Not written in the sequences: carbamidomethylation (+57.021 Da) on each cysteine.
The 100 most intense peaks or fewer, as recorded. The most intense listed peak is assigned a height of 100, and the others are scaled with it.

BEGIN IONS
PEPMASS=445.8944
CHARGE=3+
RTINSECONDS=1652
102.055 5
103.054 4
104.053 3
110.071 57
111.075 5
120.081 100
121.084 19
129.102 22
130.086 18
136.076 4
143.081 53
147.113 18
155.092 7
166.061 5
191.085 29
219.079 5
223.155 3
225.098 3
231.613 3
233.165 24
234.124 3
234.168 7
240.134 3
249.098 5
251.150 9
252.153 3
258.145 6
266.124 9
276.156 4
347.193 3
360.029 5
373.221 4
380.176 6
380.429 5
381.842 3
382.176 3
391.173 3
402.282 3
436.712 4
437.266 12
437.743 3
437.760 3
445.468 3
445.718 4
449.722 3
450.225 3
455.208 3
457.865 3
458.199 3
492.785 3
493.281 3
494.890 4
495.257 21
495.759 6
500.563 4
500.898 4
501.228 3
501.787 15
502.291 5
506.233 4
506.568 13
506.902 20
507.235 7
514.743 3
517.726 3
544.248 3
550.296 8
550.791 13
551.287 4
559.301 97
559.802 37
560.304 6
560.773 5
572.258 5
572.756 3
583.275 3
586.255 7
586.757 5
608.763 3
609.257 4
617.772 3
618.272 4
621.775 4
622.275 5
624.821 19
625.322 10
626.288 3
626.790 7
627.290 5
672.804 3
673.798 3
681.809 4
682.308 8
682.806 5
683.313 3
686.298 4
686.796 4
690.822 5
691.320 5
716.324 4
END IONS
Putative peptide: SMDESRLDRVK, probability 0.99
Mods: none | Intensity explained: 35% | Backbone bonds with an ion: 6 of 10 | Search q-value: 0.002 | Source protein: Ras/Rap GTPase-activating protein SynGAP (SYNGAP1, Q96PV0) | Residues: 1186-1196 | Neutral mass: 1334.661 Da
Peaks accounted for:
- 102.055: immonium E
- 104.053: immonium M
- 129.102: y1-18
- 130.086: y1-17
- 147.113: y1
- 191.085: a2
- 219.079: b2
- 402.282: y3
- 437.266: y7(2+)
- 492.785: y8-18(2+)
- 501.787: y8(2+)
- 502.291: y8(2+) isotope
- 550.296: y9-18(2+)
- 550.791: y9-17(2+)
- 551.287: y9-17(2+) isotope
- 559.301: y9(2+)
- 559.802: y9(2+) isotope
- 560.304: y9(2+) 2nd isotope
- 624.821: y10(2+)
- 625.322: y10(2+) isotope

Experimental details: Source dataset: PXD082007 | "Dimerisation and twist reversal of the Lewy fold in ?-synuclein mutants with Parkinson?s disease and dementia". Sample from Homo sapiens. Sample conditions: material: brain; extract: sarkosyl-insoluble fraction; method: label-free LC-MS/MS, Q Exactive Plus. The digesting enzyme was trypsin. The spectra were recorded with HCD fragmentation.